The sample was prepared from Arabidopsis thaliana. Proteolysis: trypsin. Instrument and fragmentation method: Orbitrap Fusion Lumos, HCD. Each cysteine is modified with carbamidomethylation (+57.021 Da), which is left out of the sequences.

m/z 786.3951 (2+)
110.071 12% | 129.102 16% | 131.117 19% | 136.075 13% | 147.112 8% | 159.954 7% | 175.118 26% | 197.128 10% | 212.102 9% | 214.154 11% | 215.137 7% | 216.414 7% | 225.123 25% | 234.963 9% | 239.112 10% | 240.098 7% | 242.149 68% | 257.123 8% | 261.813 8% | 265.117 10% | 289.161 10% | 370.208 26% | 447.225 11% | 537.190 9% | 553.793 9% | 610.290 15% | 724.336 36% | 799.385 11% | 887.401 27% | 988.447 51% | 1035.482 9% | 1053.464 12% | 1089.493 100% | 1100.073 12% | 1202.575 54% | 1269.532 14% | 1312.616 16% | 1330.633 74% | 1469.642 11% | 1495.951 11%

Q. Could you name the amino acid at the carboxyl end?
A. R, that is, arginine.

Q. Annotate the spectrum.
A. 175.118 -> y1 +R | 289.161 -> y2 +N | 610.290 -> y5 +YGT | 724.336 -> y6 +N | 887.401 -> y7 +Y | 988.447 -> y8 +T | 1089.493 -> y9 +T | 1202.575 -> y10 +L | 1330.633 -> y11 +Q | 242.149 -> b2 +IQ | 370.208 -> b3 +Q | 1312.616 -> y11-H2O | 225.123 -> b2-NH3 | 214.154 -> a2 | 197.128 -> int LT-H2O | 215.137 -> int LT | 257.123 -> int QQ | 265.117 -> int TY | 136.075 -> imm. Y

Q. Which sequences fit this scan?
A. IQQLTTYNYGTNR (confidence 99%)